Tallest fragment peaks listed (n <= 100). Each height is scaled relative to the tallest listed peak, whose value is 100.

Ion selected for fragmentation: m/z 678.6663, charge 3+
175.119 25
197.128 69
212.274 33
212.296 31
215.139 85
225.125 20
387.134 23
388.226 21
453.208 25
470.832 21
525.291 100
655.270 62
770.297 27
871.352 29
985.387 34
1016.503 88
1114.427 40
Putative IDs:
* EM(ox)QIKDGSIPDAAHHAAAR | 0.90
PTMs: oxidation on M2
Elemental formula: C84H136N28O29S
Calculated monoisotopic mass: 2032.9749 Da
Mass error: +1.1 ppm
Share of listed intensity explained: 38%
Stretches of unproven order: E1-S8, P10-H14
Peaks accounted for:
175.119	y1
388.226	y4
525.291	y5
1016.503	y10
453.208	b8++
387.134	b3-H2O
Apparently also in the isolation window: EIENTDSDYDR, charge 2, m/z 678.78; its peaks: y5 655.270, y6 770.297, y8 985.387, y9 1114.427

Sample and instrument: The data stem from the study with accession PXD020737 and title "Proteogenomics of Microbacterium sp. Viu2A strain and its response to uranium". Biological source: Microbacterium sp. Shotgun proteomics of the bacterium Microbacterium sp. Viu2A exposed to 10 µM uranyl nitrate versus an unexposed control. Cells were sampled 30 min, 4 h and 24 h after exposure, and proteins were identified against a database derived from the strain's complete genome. Sample conditions: strain: Viu2A. Proteolysis was carried out with trypsin. The mass spectrometer was Q Exactive HF.